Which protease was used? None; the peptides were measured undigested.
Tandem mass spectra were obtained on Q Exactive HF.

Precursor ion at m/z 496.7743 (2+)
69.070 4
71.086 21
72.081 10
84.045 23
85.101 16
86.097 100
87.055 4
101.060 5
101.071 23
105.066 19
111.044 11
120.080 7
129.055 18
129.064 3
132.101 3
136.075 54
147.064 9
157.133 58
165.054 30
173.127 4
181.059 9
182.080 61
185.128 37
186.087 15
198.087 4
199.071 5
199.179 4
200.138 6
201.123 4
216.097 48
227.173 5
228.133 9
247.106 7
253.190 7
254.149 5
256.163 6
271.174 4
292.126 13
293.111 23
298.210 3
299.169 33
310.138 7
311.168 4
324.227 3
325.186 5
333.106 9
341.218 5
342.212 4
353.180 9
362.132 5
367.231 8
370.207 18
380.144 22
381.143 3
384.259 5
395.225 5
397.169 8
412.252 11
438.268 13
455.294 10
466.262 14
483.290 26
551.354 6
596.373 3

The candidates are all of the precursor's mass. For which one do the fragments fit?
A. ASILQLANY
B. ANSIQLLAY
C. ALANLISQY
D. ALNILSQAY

ALANLISQY, candidate C. b and y ion matches: 1 for A, 2 for B, 8 for C and 4 for D.

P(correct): 0.99
Ions assigned: 86.097 immonium L/I | 182.080 y1 | 157.133 a2 | 136.075 immonium Y | 216.097 internal-SQ | 185.128 b2 | 299.169 internal-LAN | 483.290 b5 | 293.111 y2-NH3 | 84.045 immonium Q-NH3 | 101.071 immonium Q | 380.144 y3-NH3 | 370.207 b4 | 186.087 internal-AN | 466.262 b5-NH3 | 292.126 y2-H2O | 412.252 internal-LANL | 455.294 a5 | 353.180 b4-NH3 | 228.133 internal-NL | 397.169 y3 | 310.138 y2 | 256.163 b3 | 200.138 internal-NL-CO | 227.173 internal-LI | 341.218 internal-NLI | 198.087 internal-SQ-H2O | 201.123 internal-IS | 199.179 internal-LI-CO | 342.212 a4 | 173.127 internal-IS-CO | 87.055 immonium N | 596.373 b6 | 381.143 y3-NH3 M+1